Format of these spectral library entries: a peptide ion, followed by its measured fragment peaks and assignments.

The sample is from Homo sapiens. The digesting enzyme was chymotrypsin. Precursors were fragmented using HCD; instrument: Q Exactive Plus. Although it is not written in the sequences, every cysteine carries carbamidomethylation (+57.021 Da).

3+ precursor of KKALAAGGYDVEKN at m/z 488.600
(129.102 100) "b2^2"
(136.076 97) "immonium Y"
(604.294 53) "y5"
(240.134 41) "int(EK-H2O)"
(261.155 36) "y2"
(390.198 27) "y3"
(697.436 25) "b8"
(193.097 23) "int(GY-CO)"
(133.061 21) "y1"
(416.756 21)
(242.684 19)
(278.202 19)
(512.357 18) "b5"
(881.399 14) "y8"
(187.108 14) "int(DV-CO)"
(583.395 13) "b6"
(372.188 12) "y3-H2O"
(234.171 12)
(258.145 11) "int(EK)"
(767.356 10) "y6"
(215.103 9) "int(DV)"
(824.379 8) "y7"
(640.418 8) "b7"
(633.332 8)
(975.526 8) "b10"
(110.072 8)
(279.096 7) "int(YD)"
(143.081 7) "int(AA)"
(155.118 7)
(384.183 7) "y6^2"
(336.118 7) "int(GYD)"
(115.087 7) "int(AA-CO)"
(129.066 7) "int(AG)"
(393.141 7) "int(GGYD)"
(120.081 7)
(221.091 7) "int(GY)"
(344.146 7) "int(DVE)"
(569.383 7)
(587.270 6) "y5-NH3"
(157.133 6) "int(AL-CO)"
(185.128 6) "int(AL)"
(472.242 6) "y4-NH3"
(277.049 5)
(626.403 5)
(257.198 5) "b2"
(441.324 5) "b4"
(269.688 5)
(328.234 5) "b3"
(952.430 4) "y9"
(680.400 4)
(278.113 4) "int(GGY)"
(102.055 4) "immonium E"
(244.129 4) "y2-NH3"
(482.924 4) "precursor-NH3^3"
(408.243 4)
(115.050 4) "y1-H2O"
(479.753 4) "b10-NH3^2"
(490.265 4)
(357.214 4) "int(VEK)"
(399.271 4)
(384.261 4) "int(KALA)"
(860.490 4) "b9"
(492.207 4)
(864.370 4) "y8-NH3"
Assignment confidence: confident

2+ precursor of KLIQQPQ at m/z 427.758
(244.129 100) "y2"
(129.102 51)
(147.076 40) "y1"
(355.271 17) "b3"
(611.389 16) "b5"
(594.362 15) "b5-NH3"
(212.139 15)
(227.102 14) "y2-NH3"
(136.076 14)
(110.071 12)
(466.302 11) "b4-NH3"
(354.177 11) "y3-H2O"
(197.165 11)
(130.050 10) "y1-NH3"
(101.071 10) "immonium Q"
(500.356 8)
(257.124 8) "int(QQ)"
(242.148 8) "int(IQ)"
(115.087 7)
(195.113 7)
(337.258 7) "b3-H2O"
(370.207 7) "int(IQQ)"
(593.377 7) "b5-H2O"
(353.219 6)
(120.081 6)
(577.337 6)
(209.091 6)
(226.118 6) "y2-H2O"
(242.188 5) "b2"
(483.328 5) "b4"
(576.352 5)
(438.307 5)
(325.222 4)
(193.097 4)
(323.171 4)
(226.155 4)
(481.273 4)
(239.114 4)
(181.097 4)
(102.055 3)
(708.436 3) "b6"
(156.077 3)
(104.053 3)
(323.699 3)
(224.176 3) "b2-H2O"
(167.081 3)
(332.211 3)
(327.274 3) "a3"
(583.389 3) "a5"
(199.107 3)
(129.066 2) "y1-H2O"
(199.179 2)
(372.188 2) "y3"
(208.108 2)
(240.098 2)
(355.161 2) "y3-NH3"
(309.155 2)
(141.102 2)
(337.151 2)
(465.316 2) "b4-H2O"
(340.201 2)
(297.684 2) "b5-NH3^2"
(240.134 2)
(292.129 2)
Assignment confidence: confident

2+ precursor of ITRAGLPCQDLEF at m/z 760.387
(129.102 100)
(612.385 95) "b6"
(136.076 95)
(520.726 69)
(1112.535 59) "b10"
(120.081 56) "immonium F"
(1111.485 52)
(296.124 41)
(277.118 40) "y2-H2O"
(228.135 37)
(501.176 36) "int(PCQD)"
(182.081 33)
(263.106 33)
(263.139 32)
(1224.572 30)
(556.781 28) "b10^2"
(201.124 28)
(279.098 28)
(166.086 28) "y1"
(1040.446 27)
(1225.620 24) "b11"
(110.072 24)
(101.071 23) "immonium Q"
(556.243 22)
(584.389 21) "a6"
(267.115 20)
(262.070 20)
(226.119 20)
(244.092 18)
(102.055 17) "immonium E"
(229.119 17)
(743.299 17) "int(PCQDLE)"
(920.534 17)
(1230.686 17)
(159.092 17)
(244.128 17)
(341.219 16)
(210.024 16)
(242.151 16) "int(AGL)"
(408.193 15)
(925.414 15)
(237.087 15)
(512.216 14)
(698.426 14)
(173.129 14)
(1258.662 13)
(205.098 13)
(869.456 13) "b8"
(200.139 13)
(797.355 13)
(232.075 13)
(542.248 12)
(243.134 12)
(165.055 12)
(215.140 12) "b2"
(498.273 12)
(216.099 12)
(171.113 12)
(169.098 11)
(997.517 11) "b9"
(185.129 11)
(787.381 11)
(960.478 11)
(511.724 10)
Assignment confidence: probable